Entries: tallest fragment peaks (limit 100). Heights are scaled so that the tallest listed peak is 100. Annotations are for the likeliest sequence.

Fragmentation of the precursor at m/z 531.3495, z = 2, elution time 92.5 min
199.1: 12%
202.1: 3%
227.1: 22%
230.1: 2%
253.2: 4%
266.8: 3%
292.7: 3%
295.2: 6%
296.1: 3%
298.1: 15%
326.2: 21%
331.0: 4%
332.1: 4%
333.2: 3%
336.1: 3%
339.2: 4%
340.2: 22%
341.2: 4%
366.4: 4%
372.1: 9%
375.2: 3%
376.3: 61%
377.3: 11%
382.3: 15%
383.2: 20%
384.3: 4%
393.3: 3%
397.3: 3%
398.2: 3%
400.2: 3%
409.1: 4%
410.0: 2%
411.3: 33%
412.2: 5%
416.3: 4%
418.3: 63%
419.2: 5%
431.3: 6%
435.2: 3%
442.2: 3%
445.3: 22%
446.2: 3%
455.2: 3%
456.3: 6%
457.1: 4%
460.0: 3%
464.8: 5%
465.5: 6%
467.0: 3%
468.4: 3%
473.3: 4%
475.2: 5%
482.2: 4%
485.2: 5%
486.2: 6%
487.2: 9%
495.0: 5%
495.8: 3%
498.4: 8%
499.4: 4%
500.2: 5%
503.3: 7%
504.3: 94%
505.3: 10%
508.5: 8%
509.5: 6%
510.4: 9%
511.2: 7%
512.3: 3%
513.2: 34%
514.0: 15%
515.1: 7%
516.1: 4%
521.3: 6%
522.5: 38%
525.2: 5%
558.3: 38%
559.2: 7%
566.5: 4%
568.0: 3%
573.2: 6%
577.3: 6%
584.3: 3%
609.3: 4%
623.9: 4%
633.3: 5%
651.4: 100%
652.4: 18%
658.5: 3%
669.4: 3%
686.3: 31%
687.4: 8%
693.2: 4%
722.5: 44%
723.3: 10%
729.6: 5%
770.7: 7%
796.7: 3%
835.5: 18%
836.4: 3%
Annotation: 376.3 y1 | 504.3 y2 | 651.4 y3 | 722.5 y4 | 835.5 y5 | 418.3 y5++ | 227.1 b2 | 340.2 b3 | 411.3 b4 | 558.3 b5 | 686.3 b6 | 486.2 y2-H2O | 487.2 y2-NH3 | 633.3 y3-H2O | 669.4 b6-NH3 | 199.1 a2 | 522.5 parent-H2O++ | 377.3 y1 isotope | 412.2 b4 isotope | 505.3 y2 isotope | 559.2 b5 isotope | 652.4 y3 isotope | 687.4 b6 isotope | 723.3 y4 isotope | 836.4 y5 isotope
Peptide call: LLLAFQK(tmt) 99%
PTMs: a TMT 6/10/11-plex tag on K7; Elemental formula: C49[13C]4H89N10[15N]O11; Monoisotopic mass: 1060.6848 Da; Backbone bonds with an ion: 5 of 6; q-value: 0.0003; Protein match: Chromobox protein homolog 2 (CBX2, Q14781); Position in protein: 54-60; Observed mass: 1060.684 Da

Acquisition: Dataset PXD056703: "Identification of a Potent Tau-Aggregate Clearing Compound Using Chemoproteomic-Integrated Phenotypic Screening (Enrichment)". The specimen is from Homo sapiens. Chemoproteomic target identification for a tau-aggregate clearing compound: SH-SY5Y cells were treated with photoaffinity/alkyne probe compounds with or without excess competitor compound, and probe-labelled proteins were enriched and quantified by TMT multiplexing. The study aims to find the protein targets (e.g. ER thioredoxin-domain proteins) that mediate tau aggregate clearance. Conditions of this sample: strain: SH-SY5Y; material: cell lysate; extract: streptavidin enrichment of probe-labelled proteins. The proteins were cleaved with trypsin. The instrument was Orbitrap Fusion Lumos, and the fragmentation method was CID. Expect fragment mass errors of up to 0.5 m/z.